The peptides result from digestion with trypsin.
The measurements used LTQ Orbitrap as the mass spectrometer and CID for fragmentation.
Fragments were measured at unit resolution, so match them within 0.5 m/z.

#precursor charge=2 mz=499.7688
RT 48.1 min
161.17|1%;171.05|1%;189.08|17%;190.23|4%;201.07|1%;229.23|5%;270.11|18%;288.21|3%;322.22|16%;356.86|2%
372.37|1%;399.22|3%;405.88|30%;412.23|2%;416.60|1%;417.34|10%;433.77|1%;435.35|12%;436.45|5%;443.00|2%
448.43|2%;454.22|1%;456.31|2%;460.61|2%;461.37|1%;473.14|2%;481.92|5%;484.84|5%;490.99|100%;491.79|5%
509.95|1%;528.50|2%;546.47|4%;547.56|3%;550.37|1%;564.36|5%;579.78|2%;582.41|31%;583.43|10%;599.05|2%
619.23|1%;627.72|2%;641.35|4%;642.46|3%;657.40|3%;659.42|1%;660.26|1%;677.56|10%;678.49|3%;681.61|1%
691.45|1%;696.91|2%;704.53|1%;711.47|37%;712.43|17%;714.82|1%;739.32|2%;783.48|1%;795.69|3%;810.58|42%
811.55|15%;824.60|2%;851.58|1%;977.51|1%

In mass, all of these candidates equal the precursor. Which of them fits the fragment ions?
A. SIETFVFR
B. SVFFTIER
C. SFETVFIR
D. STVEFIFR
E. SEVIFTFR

D. Per candidate, the matched b and y ions number 6 for A, 4 for B, 6 for C, 13 for D and 4 for E.

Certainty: secure, 99%
Fragment ions: prec-H2O++ = 490.99 | y6 = 810.58 | y5 = 711.47 | y4 = 582.41 | y6++ = 405.88 | b3-H2O = 270.11 | y5 isotope = 712.43 | b2 = 189.08 | y2 = 322.22 | y6 isotope = 811.55 | y3 = 435.35 | b4 or y3-H2O = 417.34 | y4 isotope = 583.43 | b6 = 677.56 | b5 = 564.36 | b5-H2O = 546.47 | b3 = 288.21 | b6 isotope = 678.49 | b4-H2O = 399.22